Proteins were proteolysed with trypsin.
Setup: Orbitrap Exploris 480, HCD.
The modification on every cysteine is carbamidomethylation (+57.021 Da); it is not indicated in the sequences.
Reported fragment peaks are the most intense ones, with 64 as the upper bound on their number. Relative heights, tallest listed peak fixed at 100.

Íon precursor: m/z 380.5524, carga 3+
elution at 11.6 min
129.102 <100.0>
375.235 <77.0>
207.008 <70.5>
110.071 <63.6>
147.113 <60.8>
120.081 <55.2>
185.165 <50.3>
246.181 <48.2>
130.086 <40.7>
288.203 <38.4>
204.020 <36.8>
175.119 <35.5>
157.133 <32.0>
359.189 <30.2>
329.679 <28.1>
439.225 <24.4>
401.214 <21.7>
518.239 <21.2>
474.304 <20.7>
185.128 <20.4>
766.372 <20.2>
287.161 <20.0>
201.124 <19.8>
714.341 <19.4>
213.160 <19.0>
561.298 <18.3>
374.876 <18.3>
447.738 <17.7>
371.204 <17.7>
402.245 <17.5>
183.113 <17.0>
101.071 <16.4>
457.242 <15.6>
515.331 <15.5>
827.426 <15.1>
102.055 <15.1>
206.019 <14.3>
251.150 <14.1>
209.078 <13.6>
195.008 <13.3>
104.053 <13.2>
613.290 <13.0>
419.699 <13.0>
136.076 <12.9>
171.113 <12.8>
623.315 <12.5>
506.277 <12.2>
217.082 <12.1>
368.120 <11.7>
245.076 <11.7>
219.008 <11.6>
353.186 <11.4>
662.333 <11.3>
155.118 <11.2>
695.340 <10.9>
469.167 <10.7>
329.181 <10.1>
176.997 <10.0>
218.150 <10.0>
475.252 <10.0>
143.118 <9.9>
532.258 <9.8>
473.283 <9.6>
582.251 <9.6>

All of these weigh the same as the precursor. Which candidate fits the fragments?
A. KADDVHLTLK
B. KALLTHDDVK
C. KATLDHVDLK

B, peptide KALLTHDDVK. Matching b and y ions: 2 for A, 7 for B and 2 for C.

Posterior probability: 0.99
Explained peaks: y1 147.113; y2 246.181; y5 613.290; y6 714.341; y7 827.426; y9(2+) 506.277; b8(2+) 447.738; y1-H2O 129.102; y1-NH3 130.086; b2-NH3 183.113; b8-NH3(2+) 439.225; precursor-NH3(3+) 374.876; int. HDD 368.120; int. THDD 469.167; imm H 110.071